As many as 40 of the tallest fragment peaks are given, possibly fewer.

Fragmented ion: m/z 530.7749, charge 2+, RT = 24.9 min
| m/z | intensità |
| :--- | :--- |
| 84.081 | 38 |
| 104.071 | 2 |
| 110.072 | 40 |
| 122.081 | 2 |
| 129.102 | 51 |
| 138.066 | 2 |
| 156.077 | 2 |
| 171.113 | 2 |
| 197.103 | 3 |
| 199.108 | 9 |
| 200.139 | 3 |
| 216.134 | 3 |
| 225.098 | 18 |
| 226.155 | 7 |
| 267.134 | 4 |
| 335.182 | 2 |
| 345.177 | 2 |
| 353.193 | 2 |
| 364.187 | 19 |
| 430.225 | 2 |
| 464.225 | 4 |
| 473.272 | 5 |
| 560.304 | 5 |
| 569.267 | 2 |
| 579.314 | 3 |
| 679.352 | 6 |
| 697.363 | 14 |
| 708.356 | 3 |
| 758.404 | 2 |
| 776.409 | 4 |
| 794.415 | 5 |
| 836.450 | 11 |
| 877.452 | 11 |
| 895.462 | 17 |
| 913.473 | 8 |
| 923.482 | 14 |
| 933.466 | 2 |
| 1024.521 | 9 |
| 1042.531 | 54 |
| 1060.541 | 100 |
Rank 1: HSKESKPTF (confident)
Formula: C47H73N13O15
Precursor mass error: +0.3 ppm
Intensity explained: 66%
Cleavages seen: 8 of 8
Protein: SLAM family member 6 (SLAMF6, Q96DU3)
Protein positions: 314-322
Organism: Homo sapiens
Measured neutral mass: 1059.535 Da
Labelled peaks:
| m/z | ion |
|---|---|
| 84.081 | immonium K-NH3 |
| 110.072 | immonium H |
| 197.103 | a2 |
| 225.098 | b2 |
| 267.134 | y2 |
| 335.182 | b3-H2O |
| 345.177 | SKE internal |
| 353.193 | b3 |
| 364.187 | y3 |
| 464.225 | b4-H2O |
| 473.272 | KESK internal |
| 569.267 | b5 |
| 579.314 | y5 |
| 679.352 | b6-H2O |
| 697.363 | b6 |
| 708.356 | y6 |
| 776.409 | b7-H2O |
| 794.415 | b7 |
| 836.450 | y7 |
| 877.452 | b8-H2O |
| 895.462 | b8 |
| 923.482 | y8 |
| 1060.541 | p |

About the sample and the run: The study covers Homo sapiens and Human immunodeficiency virus 1. HLA class I-peptide complexes immunoprecipitated with W6/32 from infected cells, acid-eluted, RP-HPLC pre-fractionated into odd/even pools; nanoLC C18 60 min gradient, Q Exactive HF-X DDA, HCD. Recorded for this sample: strain: CD4.221-C*12:02; material: B lymphoblastoid cells; treatment: HIV-1 NL4-3 PolV472A infection; genotype: virus Pol V472A mutant; time: 3 days post infection; extract: HLA class I peptides (W6/32 immunoprecipitation); fraction: even fraction pool. No enzymatic digestion preceded the measurement of these peptides.